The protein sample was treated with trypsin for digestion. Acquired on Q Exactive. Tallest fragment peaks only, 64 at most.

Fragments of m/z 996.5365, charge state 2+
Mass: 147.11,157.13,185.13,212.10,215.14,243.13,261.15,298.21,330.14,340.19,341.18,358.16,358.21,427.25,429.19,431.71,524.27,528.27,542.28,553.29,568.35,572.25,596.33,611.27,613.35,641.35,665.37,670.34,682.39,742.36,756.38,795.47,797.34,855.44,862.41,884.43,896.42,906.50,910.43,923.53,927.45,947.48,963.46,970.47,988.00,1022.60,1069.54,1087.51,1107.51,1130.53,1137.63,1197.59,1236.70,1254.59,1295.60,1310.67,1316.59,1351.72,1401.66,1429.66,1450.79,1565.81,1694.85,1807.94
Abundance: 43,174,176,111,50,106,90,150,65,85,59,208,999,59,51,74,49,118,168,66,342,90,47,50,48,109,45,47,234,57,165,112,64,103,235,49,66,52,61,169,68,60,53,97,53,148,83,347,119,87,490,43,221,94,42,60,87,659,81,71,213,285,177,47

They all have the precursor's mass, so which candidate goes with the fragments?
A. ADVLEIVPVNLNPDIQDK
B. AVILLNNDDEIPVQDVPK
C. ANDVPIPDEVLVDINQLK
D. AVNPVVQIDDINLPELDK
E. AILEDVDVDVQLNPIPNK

E, AILEDVDVDVQLNPIPNK.

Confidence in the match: firm, 99%
Explained peaks: 147.11: y1, 157.13: a2, 185.13: b2, 212.10: int. NP, 215.14: int. LE-CO, 243.13: int. LE, 261.15: y2, 298.21: b3, 340.19: y3-H2O, 341.18: y3-NH3, 358.16: int. LED, 358.21: y3, 427.25: b4, 524.27: b5-H2O, 542.28: b5, 568.35: y5, 641.35: b6, 682.39: y6, 756.38: b7, 795.47: y7, 855.44: b8, 906.50: y8-NH3, 923.53: y8, 970.47: b9, 1022.60: y9, 1069.54: b10, 1137.63: y10, 1197.59: b11, 1236.70: y11, 1310.67: b12, 1351.72: y12, 1450.79: y13, 1565.81: y14, 1694.85: y15, 1807.94: y16
Likely co-fragmented peptide: NNGNISESPPSSSIGFFFGSTPPDSHGPR (3+), giving 553.29: y5, 862.41: y8, 963.46: y9, 1107.51: y11, 1254.59: y12, 1401.66: y13